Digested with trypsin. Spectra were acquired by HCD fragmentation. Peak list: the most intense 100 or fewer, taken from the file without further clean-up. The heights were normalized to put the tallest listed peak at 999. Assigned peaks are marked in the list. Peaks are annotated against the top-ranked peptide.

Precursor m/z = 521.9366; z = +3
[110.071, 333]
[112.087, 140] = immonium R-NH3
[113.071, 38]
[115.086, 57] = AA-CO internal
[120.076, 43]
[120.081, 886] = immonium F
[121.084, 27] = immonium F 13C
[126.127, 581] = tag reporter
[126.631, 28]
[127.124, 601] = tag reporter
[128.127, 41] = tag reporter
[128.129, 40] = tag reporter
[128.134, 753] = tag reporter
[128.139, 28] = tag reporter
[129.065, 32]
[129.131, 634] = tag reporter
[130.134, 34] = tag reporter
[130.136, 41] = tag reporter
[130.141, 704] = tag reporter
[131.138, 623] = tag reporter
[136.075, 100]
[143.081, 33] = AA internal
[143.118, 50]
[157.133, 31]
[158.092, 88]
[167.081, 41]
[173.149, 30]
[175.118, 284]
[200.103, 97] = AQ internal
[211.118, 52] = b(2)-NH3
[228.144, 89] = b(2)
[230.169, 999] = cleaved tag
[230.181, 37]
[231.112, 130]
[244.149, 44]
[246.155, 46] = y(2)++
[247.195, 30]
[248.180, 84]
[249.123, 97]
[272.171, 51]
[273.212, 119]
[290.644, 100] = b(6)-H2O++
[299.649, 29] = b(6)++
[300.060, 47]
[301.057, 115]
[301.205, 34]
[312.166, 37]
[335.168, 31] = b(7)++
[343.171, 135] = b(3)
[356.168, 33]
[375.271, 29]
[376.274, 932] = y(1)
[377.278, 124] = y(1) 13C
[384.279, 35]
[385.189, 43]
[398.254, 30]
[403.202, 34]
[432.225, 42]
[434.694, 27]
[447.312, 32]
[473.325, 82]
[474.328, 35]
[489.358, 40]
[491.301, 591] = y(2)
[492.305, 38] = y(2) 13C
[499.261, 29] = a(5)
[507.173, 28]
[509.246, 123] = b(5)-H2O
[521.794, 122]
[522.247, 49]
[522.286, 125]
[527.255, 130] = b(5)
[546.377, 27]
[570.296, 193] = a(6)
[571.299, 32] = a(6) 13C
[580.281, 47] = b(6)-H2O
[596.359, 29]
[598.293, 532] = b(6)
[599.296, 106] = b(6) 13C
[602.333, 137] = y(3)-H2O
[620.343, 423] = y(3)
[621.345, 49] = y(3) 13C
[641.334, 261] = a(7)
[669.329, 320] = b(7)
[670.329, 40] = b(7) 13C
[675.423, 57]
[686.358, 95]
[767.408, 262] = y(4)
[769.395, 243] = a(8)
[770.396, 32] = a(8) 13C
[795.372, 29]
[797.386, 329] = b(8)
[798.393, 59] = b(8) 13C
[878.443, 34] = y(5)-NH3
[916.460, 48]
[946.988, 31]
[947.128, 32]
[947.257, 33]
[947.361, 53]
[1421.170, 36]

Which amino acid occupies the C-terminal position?
The residue is lysine (K).

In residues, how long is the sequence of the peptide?
12 residues long.

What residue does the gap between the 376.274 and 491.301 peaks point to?
With a residue mass of 115.027, aspartate (D) matches the gap of 115.027.

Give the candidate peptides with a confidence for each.
ARDPSAAQFEDK[+229.1629] (confidence 0.99)

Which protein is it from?
Dynein-1-alpha heavy chain, flagellar inner arm I1 complex (DHC1, Q9SMH3), residues 1137 to 1148; the same sequence is also encoded elsewhere (other genes: 1).

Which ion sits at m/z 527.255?
For m/z 527.255, the assignment is b(5): the first 5 residues (ARDPS), charge 1+.

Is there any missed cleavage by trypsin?
The missed-cleavage count is 1, with no cut after R2.

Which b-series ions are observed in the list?
b2, b3, b5, b6, b7 and b8.